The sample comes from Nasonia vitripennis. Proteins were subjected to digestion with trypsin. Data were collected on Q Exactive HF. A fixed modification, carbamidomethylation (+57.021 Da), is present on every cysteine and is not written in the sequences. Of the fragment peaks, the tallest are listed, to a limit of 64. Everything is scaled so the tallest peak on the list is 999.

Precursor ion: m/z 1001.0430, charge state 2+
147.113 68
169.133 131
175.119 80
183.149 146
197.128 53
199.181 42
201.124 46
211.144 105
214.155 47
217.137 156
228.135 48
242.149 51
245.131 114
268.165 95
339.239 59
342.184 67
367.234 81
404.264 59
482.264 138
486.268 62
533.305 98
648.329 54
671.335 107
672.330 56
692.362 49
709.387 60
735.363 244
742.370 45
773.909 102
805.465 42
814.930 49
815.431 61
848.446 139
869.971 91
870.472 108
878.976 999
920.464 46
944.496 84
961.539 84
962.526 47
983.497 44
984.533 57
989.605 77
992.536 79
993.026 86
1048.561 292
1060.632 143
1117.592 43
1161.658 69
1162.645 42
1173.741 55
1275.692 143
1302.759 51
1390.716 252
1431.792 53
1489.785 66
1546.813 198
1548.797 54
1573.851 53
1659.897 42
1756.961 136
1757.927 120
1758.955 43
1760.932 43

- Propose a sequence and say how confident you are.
  LMPLGVDNLSLISDETRK (confidence 99%)

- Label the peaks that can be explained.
  y16++ at 878.976, y9 at 1048.561, y12 at 1390.716, y6 at 735.363, y14 at 1546.813, a2 at 217.137, int. PL-CO at 183.149, y11 at 1275.692, y7 at 848.446, int. PLGVD at 482.264, y16 at 1756.961, b2 at 245.131, y16-NH3++ at 870.472, int. PL at 211.144, y14++ at 773.909, y4 at 533.305, int. PLG at 268.165, y16-H2O++ at 869.971, y17++ at 944.496, y8 at 961.539, int. PLGV at 367.234, precursor-NH3++ at 992.536, y10 at 1161.658, y1 at 147.113, b3 at 342.184, y13 at 1489.785, y3 at 404.264, y5 at 648.329, int. NL at 228.135, int. LS at 201.124, y15 at 1659.897

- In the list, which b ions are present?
  b2 and b3.

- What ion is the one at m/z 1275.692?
  m/z 1275.692 = y11; the last 11 residues (NLSLISDETRK), charge 1+.